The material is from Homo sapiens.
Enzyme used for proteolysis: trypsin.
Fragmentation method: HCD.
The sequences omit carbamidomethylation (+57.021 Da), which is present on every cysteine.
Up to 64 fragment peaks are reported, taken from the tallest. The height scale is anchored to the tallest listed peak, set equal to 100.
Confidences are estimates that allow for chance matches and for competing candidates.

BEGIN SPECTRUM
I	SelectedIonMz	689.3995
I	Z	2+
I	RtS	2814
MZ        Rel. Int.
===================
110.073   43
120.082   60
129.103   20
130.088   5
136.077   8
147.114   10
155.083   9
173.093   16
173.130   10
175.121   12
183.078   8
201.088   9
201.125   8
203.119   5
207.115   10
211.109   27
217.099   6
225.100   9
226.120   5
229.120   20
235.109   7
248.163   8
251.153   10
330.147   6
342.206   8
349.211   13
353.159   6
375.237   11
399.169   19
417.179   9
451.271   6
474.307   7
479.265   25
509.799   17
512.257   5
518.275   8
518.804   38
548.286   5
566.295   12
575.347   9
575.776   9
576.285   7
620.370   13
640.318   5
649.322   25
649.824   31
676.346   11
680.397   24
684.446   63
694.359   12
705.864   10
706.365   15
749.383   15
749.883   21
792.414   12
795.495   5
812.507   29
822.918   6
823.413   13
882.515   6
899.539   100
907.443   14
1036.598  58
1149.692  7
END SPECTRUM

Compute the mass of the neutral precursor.
It comes to 1376.784 Da, via (m/z − 1.00728) × 2.

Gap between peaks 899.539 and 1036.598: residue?
The gap equals 137.059 and corresponds to histidine (H), which has a residue mass of 137.059.

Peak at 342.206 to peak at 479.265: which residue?
It works out to 137.059, which fits histidine (H) (residue mass 137.059).

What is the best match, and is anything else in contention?
  [Acetyl]-SVLHSQPIVSIR, 99%

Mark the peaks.
110.073: immonium H | 175.121: y1 | 201.125: a2 | 211.109: b2-18 | 225.100: int HS | 226.120: int QP | 229.120: b2 | 251.153: int LH | 342.206: b3 | 353.159: int HSQ | 375.237: y3 | 451.271: a4 | 474.307: y4 | 479.265: b4 | 509.799: y9-18^2 | 518.804: y9^2 | 548.286: b5-18 | 566.295: b5 | 575.347: y10^2 | 676.346: b6-18 | 680.397: precursor-18^2 | 684.446: y6 | 694.359: b6 | 812.507: y7 | 882.515: y8-17 | 899.539: y8 | 1036.598: y9 | 1149.692: y10

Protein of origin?
Amyloid beta precursor protein binding family B member 2 (APBB2, Q92870), residues 488 to 499.